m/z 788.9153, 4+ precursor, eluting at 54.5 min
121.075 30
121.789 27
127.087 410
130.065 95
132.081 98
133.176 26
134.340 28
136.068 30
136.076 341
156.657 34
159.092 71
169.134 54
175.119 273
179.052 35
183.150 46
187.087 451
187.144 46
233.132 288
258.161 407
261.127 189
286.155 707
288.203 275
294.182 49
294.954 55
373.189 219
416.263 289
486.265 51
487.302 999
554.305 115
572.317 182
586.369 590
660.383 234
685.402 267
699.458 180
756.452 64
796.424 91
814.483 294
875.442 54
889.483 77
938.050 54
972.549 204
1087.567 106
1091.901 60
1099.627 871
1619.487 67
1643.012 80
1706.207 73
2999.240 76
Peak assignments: y1 at 175.12 | y2 at 288.20 | y3 at 416.26 | y4 at 487.30 | y5 at 586.37 | y6 at 699.46 | y7 at 814.48 | y9 at 972.55 | y10 at 1087.57 | b15³⁺ at 554.31 | Imm-Y at 136.08
Top candidate: SYAKALRM[Oxidation]LPTIIADNAGYDSADLVAQLR (confidence 90%)
Mods: oxidation on M8
Elemental formula: C138H226N38O44S
Calculated mass: 3151.6336 Da
Precursor error: -0.5 ppm
Backbone bonds with an ion: 10 of 28
Protein match: T-complex protein 1 subunit beta (CCT2, P78371)
Position in protein: 438-466
Taxon: Homo sapiens
Measured neutral mass: 3151.632 Da
Order taken from the database: S1-D15, N16-Y19, S21-A22

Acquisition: Taxonomy: Homo sapiens. Fragmentation = HCD.